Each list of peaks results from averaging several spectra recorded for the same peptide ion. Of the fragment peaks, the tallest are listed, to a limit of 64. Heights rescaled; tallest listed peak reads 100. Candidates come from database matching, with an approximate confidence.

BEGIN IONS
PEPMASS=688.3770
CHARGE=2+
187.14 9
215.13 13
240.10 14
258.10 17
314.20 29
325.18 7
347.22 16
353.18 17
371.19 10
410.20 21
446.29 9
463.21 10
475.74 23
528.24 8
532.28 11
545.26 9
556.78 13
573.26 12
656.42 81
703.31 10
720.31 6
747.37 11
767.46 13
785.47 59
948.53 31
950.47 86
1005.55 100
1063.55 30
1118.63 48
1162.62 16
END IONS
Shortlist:
  EQLGYEPLVSLK 0.99
PTMs: none; Explained intensity: 61%; Cleavages seen: 7 of 11
Fragment matches: [(347.22, "y3"), (446.29, "y4"), (656.42, "y6"), (785.47, "y7"), (948.53, "y8"), (1005.55, "y9"), (1118.63, "y10"), (258.10, "b2"), (371.19, "b3"), (720.31, "b6"), (767.46, "y7-H2O"), (240.10, "b2-H2O"), (353.18, "b3-H2O"), (410.20, "b4-H2O"), (463.21, "internal LGYE")]

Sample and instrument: The sample comes from Zea mays. Ions fragmented via CID.